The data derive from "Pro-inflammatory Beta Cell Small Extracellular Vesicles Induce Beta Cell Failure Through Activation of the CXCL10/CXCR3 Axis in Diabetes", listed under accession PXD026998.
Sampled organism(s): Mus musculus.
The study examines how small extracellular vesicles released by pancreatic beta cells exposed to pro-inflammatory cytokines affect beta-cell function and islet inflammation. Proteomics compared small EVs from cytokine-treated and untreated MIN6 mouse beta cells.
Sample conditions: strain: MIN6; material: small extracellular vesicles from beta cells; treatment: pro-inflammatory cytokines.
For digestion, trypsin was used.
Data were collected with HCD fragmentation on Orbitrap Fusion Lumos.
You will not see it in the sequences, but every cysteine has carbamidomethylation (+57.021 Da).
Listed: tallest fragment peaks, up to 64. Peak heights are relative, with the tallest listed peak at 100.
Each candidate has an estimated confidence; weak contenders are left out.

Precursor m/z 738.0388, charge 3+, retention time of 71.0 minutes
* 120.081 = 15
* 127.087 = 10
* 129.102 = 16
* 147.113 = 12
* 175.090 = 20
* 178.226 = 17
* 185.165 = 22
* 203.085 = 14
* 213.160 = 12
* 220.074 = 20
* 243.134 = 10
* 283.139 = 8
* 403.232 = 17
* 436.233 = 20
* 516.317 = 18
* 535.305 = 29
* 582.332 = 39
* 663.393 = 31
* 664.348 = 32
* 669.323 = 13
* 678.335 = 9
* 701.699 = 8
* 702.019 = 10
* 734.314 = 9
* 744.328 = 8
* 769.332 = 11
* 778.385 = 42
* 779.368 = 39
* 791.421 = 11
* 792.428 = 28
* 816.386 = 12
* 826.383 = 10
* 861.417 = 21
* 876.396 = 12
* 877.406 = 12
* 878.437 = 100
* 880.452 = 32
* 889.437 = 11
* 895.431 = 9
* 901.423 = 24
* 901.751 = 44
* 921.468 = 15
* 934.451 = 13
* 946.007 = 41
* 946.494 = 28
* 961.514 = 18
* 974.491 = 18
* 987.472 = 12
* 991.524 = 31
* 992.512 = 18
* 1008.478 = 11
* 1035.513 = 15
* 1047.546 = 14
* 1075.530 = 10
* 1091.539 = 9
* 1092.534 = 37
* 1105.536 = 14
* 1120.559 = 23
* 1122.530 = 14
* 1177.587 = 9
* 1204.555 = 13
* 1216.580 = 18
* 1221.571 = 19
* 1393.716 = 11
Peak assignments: 147.11 (y1), 403.23 (y4), 516.32 (y5), 792.43 (y7), 921.47 (y8), 1035.51 (y9), 1092.53 (y10), 1221.57 (y11), 664.35 (b6), 779.37 (b7), 878.44 (b8), 991.52 (b9), 1120.56 (b10), 1177.59 (b11), 129.10 (y1-H2O), 1204.56 (y11-NH3), 861.42 (b8-NH3), 974.49 (b9-NH3), 120.08 (imm F)
Candidate: LGEHNIDVLEGNEQ(deam)FINAAK (near certain)
PTMs: deamidation on Q14 | Formula: C96H150N26O34 | Theoretical neutral mass: 2211.0808 Da | Matched intensity: 38% | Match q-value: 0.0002 | Neutral mass: 2211.095 Da | Order not fixed by the main ion series: L1-I6, Q14-F15, N17-A19